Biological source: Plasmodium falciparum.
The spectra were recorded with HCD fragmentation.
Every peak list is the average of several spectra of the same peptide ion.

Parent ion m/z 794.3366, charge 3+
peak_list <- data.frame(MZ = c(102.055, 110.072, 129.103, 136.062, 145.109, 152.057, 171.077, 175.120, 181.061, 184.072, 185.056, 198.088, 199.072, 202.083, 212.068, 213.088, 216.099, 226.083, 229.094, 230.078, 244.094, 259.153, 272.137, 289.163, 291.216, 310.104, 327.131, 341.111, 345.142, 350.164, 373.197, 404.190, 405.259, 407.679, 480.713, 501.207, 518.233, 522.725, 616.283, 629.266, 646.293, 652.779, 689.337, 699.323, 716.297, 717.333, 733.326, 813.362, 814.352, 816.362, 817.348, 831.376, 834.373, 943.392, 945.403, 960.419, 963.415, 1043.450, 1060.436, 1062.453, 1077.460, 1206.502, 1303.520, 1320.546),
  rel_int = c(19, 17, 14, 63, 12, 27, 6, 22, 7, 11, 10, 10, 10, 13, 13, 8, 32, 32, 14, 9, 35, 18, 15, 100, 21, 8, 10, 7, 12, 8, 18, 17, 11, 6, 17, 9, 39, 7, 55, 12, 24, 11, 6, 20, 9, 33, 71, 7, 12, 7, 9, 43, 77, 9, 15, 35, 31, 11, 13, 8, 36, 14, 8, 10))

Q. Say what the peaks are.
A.
- Imm-E, 102.055
- whole tag, 145.109
- y1, 175.120
- int. NT-H2O, 198.088
- int. ND-CO, 202.083
- int. NT, 216.099
- int. NE-H2O, 226.083
- int. ND, 230.078
- int. NE, 244.094
- b1, 259.153
- y2-NH3, 272.137
- y2, 289.163
- int. ENT-H2O, 327.131
- int. ENT, 345.142
- b2, 373.197
- y3, 404.190
- y4-NH3, 501.207
- y4, 518.233
- b4, 616.283
- y5-NH3, 629.266
- y5, 646.293
- a5, 689.337
- b5-H2O, 699.323
- y6-NH3, 716.297
- b5, 717.333
- y6, 733.326
- b6-H2O, 813.362
- b6-NH3, 814.352
- y7-H2O, 816.362
- y7-NH3, 817.348
- b6, 831.376
- y7, 834.373
- b7-NH3, 943.392
- y8-H2O, 945.403
- b7, 960.419
- y8, 963.415
- b8-H2O, 1043.450
- y9-NH3, 1060.436
- y9, 1077.460
- y10, 1206.502
- y11-NH3, 1303.520
- y11, 1320.546

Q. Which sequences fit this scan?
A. (+144.10)-NNENTNETNENETSQNDNR (0.99)

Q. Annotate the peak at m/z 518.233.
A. The ion y4 accounts for m/z 518.233: the last 4 residues (NDNR), charge 1+.

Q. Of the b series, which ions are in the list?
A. b1, b2, b4, b5, b6 and b7.

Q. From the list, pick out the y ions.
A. y1, y2, y3, y4, y5, y6, y7, y8, y9, y10 and y11.